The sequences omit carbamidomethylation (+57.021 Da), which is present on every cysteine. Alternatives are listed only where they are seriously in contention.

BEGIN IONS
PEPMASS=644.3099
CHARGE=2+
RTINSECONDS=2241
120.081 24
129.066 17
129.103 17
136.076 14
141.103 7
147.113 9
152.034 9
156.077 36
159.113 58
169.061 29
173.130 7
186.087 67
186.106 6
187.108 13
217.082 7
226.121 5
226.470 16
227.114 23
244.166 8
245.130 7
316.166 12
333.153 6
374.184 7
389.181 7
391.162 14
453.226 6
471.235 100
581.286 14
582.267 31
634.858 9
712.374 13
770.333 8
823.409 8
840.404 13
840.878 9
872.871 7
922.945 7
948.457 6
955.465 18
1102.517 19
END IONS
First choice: GQFDQLQPFAH (prob. 99%)
PTMs: none; Chemical formula: C59H82N16O17; Residues whose order the peaks leave open: G1-Q2, D4-Q5, L6-Q7
Peaks accounted for:
120.081	imm F
156.077	y1
169.061	b2-NH3
186.087	b2
226.121	int QP
227.114	y2
245.130	int PF
316.166	int PFA
333.153	b3
374.184	y3
391.162	int QFD
453.226	y4-H2O
471.235	y4
582.267	y5-NH3
712.374	y6
823.409	y7-NH3
955.465	y8

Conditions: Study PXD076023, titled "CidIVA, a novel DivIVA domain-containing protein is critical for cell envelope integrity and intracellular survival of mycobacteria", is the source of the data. Sample details: organism: Mycobacterium smegmatis; material: cell lysate immunoprecipitate; treatment: anti-FLAG pull-down; time: 12 h growth. Cleaved with trypsin. Instrument used: orbitrap. Fragmentation used: HCD.